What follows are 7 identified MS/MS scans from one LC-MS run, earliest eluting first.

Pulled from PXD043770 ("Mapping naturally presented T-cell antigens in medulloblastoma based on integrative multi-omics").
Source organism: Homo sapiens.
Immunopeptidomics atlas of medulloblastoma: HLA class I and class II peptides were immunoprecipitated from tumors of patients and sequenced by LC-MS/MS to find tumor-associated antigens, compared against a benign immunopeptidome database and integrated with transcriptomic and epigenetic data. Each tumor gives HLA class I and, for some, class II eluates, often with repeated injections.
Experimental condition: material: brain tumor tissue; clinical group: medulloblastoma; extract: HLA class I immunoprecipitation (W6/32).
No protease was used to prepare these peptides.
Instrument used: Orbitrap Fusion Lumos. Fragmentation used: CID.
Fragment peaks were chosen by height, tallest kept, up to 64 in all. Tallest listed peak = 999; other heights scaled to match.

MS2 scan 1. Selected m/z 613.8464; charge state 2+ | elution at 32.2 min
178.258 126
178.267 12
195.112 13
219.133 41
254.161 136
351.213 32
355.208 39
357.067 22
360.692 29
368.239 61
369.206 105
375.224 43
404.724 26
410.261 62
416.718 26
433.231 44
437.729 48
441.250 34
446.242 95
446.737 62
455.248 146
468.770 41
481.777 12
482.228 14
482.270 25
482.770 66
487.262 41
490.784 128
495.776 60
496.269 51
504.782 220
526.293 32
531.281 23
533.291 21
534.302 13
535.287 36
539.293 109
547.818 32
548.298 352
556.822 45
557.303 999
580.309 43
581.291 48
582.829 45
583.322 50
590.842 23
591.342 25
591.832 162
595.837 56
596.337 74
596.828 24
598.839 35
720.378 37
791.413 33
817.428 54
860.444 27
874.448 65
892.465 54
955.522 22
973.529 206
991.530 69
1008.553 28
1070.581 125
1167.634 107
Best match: RPRPTEATVSL (prob. 0.99)
Bonds covered: 9 of 10
Species: Homo sapiens
Assignments:
219.133: y(2)
254.161: b(2)
351.213: int. PRP
355.208: int. RPT
360.692: b(6)-NH3++
369.206: b(6)++
404.724: b(7)++
410.261: b(3)
446.242: b(8)-H2O++
446.737: b(8)-NH3++
455.248: b(8)++
495.776: b(9)-H2O++
496.269: b(9)-NH3++
504.782: b(9)++
539.293: b(10)-H2O++
548.298: b(10)++
720.378: y(7)
791.413: b(7)-NH3
817.428: y(8)
892.465: b(8)-NH3
955.522: y(9)-H2O
973.529: y(9)
991.530: b(9)-NH3
1008.553: b(9)
1070.581: y(10)

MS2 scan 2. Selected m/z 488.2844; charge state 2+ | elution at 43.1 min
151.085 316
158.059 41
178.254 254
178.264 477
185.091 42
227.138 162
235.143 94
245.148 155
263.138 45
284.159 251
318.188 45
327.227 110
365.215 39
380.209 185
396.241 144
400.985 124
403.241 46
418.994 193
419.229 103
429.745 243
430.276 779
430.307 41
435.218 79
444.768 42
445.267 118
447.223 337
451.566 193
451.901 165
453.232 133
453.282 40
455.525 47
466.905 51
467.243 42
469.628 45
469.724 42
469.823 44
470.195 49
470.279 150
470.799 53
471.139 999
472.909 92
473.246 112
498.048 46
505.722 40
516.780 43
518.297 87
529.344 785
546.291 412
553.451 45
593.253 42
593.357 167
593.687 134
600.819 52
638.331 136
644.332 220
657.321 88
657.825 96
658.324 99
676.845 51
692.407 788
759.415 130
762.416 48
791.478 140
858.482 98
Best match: SPVYVGRVV (prob. 0.99)
Bonds covered: 7 of 8
Species: Homo sapiens
Assignments:
185.091: b(2)
235.143: int. VY-CO
263.138: int. VY
284.159: b(3)
380.209: b(7)++
396.241: y(7)++
419.229: a(4)
429.745: b(8)++
430.276: y(4)
444.768: y(8)++
447.223: b(4)
518.297: a(5)
529.344: y(5)
546.291: b(5)
692.407: y(6)
759.415: b(7)
791.478: y(7)
858.482: b(8)

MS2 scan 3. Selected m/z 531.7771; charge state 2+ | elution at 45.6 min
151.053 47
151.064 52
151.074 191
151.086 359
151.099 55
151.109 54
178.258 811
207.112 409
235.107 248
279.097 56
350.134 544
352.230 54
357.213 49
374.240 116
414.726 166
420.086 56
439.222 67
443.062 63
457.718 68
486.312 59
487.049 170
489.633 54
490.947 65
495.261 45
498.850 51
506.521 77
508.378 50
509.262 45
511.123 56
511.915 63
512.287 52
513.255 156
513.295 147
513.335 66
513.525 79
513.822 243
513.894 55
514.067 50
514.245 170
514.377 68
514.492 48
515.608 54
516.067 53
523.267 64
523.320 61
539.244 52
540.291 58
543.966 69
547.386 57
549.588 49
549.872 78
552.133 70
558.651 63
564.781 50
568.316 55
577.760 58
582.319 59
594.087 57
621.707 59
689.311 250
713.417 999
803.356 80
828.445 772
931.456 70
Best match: AYDPEINKL (prob. 0.90) or YADPGAEVKI (prob. 0.05)
Bonds covered: 5 of 8
Species: Homo sapiens
Assignments under the best match:
207.112: a(2)
235.107: b(2)
279.097: int. YD
350.134: b(3)
357.213: y(6)++
374.240: y(3)
414.726: y(7)++
457.718: b(8)-NH3++
523.267: precursor-NH3++
689.311: b(6)
713.417: y(6)
803.356: b(7)
828.445: y(7)
931.456: b(8)

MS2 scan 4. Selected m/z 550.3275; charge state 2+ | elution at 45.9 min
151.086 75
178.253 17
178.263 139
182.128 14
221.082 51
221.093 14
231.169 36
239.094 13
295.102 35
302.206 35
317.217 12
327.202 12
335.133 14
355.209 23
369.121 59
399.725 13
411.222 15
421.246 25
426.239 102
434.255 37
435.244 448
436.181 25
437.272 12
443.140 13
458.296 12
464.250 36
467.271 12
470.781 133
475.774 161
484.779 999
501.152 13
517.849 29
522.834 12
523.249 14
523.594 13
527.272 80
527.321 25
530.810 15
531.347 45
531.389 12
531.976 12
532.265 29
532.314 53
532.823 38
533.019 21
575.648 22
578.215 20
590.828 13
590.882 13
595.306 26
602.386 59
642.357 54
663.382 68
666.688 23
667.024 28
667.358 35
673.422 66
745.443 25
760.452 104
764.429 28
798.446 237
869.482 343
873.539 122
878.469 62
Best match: TPRSTVGVAVL (prob. 0.99)
Bonds covered: 5 of 10
Species: Homo sapiens
Assignments:
231.169: y(2)
302.206: y(3)
327.202: int. VGVA
355.209: b(3)
399.725: b(8)++
426.239: b(9)-H2O++
435.244: b(9)++
458.296: y(5)
475.774: b(10)-H2O++
484.779: b(10)++
642.357: b(6)
745.443: y(8)
798.446: b(8)
869.482: b(9)

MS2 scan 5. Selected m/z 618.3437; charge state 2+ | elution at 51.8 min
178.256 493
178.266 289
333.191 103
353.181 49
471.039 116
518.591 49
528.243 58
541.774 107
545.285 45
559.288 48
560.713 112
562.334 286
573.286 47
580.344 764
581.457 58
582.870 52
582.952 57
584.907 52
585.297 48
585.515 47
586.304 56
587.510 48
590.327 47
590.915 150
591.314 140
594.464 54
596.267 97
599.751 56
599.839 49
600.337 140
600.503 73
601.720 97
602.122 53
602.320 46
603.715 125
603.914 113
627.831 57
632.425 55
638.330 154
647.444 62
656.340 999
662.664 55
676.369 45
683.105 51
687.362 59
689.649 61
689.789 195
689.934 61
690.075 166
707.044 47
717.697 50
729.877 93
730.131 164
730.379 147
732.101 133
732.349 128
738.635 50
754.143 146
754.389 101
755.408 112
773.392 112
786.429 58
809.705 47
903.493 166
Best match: [Gln->pyro-Glu]-QLQKVPPEWK (prob. 0.99)
Bonds covered: 6 of 9
Species: Homo sapiens
Assignments:
333.191: y(2)
353.181: b(3)
545.285: b(9)++
559.288: y(4)
562.334: b(5)-H2O
580.344: b(5)
638.330: y(5)-H2O
656.340: y(5)
755.408: y(6)
903.493: b(8)

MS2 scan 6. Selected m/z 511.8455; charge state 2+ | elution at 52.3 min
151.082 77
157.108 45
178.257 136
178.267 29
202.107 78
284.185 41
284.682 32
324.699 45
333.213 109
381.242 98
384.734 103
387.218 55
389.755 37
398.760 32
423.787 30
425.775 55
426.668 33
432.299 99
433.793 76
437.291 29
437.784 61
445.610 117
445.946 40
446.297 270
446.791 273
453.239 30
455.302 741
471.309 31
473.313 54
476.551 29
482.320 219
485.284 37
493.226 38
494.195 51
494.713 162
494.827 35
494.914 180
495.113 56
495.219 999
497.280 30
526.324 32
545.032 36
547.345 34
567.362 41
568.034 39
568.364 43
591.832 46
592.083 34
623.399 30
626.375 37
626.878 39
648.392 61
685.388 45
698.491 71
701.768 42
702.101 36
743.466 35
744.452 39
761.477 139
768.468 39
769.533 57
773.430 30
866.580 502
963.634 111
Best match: RPAALRLLL (prob. 0.99)
Bonds covered: 6 of 8
Species: Homo sapiens
Assignments:
324.699: b(6)-NH3++
333.213: b(6)++
381.242: b(7)-NH3++
389.755: b(7)++
433.793: y(8)++
437.291: b(8)-H2O++
437.784: b(8)-NH3++
446.297: b(8)++
648.392: b(6)-NH3
698.491: y(6)
761.477: b(7)-NH3
769.533: y(7)
866.580: y(8)

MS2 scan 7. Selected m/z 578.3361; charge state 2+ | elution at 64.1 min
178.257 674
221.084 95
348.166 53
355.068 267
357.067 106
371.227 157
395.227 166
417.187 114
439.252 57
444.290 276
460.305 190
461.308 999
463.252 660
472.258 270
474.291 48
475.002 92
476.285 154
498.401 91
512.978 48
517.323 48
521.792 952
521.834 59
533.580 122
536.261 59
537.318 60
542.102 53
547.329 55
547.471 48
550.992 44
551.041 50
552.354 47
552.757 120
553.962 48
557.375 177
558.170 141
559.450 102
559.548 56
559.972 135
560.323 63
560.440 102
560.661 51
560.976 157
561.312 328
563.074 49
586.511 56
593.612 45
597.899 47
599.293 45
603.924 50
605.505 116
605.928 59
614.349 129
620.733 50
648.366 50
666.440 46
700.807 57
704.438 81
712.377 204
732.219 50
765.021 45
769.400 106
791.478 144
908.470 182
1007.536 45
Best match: [Gln->pyro-Glu]-QPRSFLGRVL (prob. 0.99)
Bonds covered: 7 of 9
Species: Homo sapiens
Assignments:
348.166: b(3)-NH3
444.290: y(4)
463.252: b(8)++
474.291: y(8)++
557.375: y(5)
599.293: b(5)
704.438: y(6)
712.377: b(6)
769.400: b(7)
791.478: y(7)
908.470: b(8)-NH3
1007.536: b(9)-NH3